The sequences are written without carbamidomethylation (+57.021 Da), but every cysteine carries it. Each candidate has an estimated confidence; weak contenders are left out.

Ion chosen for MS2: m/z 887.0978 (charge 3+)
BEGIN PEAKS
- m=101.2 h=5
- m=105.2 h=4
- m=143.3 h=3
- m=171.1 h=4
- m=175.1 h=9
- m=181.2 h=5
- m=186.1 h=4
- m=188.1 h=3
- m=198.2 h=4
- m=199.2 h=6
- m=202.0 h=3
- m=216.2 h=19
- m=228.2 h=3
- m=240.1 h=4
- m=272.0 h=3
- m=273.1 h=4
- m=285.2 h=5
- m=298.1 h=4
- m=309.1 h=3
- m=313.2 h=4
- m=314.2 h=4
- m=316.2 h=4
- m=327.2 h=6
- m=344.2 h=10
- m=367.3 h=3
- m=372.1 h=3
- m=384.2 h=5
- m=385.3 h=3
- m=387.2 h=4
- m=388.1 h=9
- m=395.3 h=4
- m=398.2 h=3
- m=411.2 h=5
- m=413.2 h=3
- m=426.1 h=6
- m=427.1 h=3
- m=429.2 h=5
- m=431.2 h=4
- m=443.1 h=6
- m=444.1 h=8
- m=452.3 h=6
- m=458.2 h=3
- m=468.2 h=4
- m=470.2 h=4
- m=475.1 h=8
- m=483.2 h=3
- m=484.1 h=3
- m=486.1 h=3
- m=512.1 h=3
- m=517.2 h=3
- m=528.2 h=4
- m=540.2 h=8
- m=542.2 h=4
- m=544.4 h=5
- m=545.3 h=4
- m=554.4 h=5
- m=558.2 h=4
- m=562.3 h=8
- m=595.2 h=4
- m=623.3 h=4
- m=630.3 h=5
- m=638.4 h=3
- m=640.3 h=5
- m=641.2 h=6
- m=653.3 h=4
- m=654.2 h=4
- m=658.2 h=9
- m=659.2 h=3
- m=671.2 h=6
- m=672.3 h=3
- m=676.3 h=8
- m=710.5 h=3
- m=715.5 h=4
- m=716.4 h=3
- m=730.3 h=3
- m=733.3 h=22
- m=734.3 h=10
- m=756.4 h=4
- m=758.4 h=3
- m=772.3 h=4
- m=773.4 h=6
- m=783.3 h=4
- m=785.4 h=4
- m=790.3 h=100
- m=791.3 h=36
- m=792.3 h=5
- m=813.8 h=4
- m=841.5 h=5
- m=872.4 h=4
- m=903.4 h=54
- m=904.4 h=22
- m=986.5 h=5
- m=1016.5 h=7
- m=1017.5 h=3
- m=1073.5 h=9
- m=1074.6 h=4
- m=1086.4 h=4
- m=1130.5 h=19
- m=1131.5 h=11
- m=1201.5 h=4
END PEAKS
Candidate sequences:
1. SQQSGGLGGSGGLGGGSNAGGLLGGNSSGGVR, probability 99%
Chemical formula: C104H175N39O43; Precursor mass error: +0.4 ppm; Backbone bonds with an ion: 15 of 31; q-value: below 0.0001; Protein match: Uncharacterized protein (SPN3US_0078, G5DEH1); Protein positions: 107-138; Precursor neutral mass: 2658.272 Da
Explained peaks: 175.1 [y1], 188.1 [a2], 216.2 [b2 or b4^2+], 313.2 [y3-18], 344.2 [b3], 388.1 [y4], 413.2 [b4-18], 431.2 [b4], 458.2 [y5-17], 470.2 [b5-18], 475.1 [y5], 562.3 [y6], 640.3 [b7-18], 641.2 [b7-17], 676.3 [y7], 733.3 [y8], 734.3 [y8 isotope], 773.4 [y9-17], 790.3 [y9], 791.3 [y9 isotope], 872.4 [y21^2+], 903.4 [y10], 904.4 [y10 isotope], 1016.5 [y11], 1017.5 [y11 isotope], 1073.5 [y12], 1074.6 [y12 isotope], 1130.5 [y13], 1131.5 [y13 isotope], 1201.5 [y14]

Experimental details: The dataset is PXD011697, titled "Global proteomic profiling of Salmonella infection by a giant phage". The sample was prepared from Salmonella phage SPN3US. Conditions of this sample: material: cells; medium: M9CA medium with glucose. Proteolysis was carried out with trypsin. MS used: Orbitrap Fusion Lumos. Fragment m/z values are accurate only to about 0.5.